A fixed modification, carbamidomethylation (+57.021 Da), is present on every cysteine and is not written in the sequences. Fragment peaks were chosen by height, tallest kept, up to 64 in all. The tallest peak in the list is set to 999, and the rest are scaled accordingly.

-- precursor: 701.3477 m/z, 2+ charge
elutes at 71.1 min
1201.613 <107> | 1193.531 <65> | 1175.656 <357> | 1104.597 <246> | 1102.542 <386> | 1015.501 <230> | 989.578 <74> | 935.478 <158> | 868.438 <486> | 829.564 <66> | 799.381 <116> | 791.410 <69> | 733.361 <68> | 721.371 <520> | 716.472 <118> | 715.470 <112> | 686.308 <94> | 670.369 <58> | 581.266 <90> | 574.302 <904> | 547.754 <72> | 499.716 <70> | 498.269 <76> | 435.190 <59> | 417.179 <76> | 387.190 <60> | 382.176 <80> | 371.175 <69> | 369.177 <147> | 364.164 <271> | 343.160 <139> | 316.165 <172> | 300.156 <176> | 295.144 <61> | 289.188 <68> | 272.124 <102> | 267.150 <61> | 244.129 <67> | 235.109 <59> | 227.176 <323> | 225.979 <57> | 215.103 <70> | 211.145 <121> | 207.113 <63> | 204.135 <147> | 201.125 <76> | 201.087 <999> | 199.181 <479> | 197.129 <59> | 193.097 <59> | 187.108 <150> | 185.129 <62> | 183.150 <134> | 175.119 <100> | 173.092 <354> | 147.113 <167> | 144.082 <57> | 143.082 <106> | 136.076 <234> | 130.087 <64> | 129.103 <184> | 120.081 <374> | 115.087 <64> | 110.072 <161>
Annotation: 147.113 [y1], 204.135 [y2], 364.164 [y3], 574.302 [y5], 721.371 [y6], 868.438 [y7], 1015.501 [y8], 1102.542 [y9], 1201.613 [y10], 201.087 [b2], 300.156 [b3], 387.190 [b4], 129.103 [y1-H2O], 130.087 [y1-NH3], 187.108 [y2-NH3], 369.177 [b4-H2O], 173.092 [a2], 183.150 [internal PL-CO], 207.113 [internal SF-CO], 211.145 [internal PL], 235.109 [internal SF], 267.150 [internal FF-CO], 295.144 [internal FF], 371.175 [internal PLC], 382.176 [internal SFF], 120.081 [immonium F]
Putative peptide: AEVSFFFPLCGK 99%
Elemental formula: C67H96N14O17S | Theoretical neutral mass: 1400.6799 Da | Precursor error: +0.7 ppm | Intensity explained: 59% | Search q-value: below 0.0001 | Precursor neutral mass: 1400.681 Da | Residues the ladder does not order: A1-E2, P8-L9

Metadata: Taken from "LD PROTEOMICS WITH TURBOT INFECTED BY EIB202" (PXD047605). The sample comes from Scophthalmus maximus. The proteins had been digested by trypsin. Instrument: Q Exactive HF, HCD.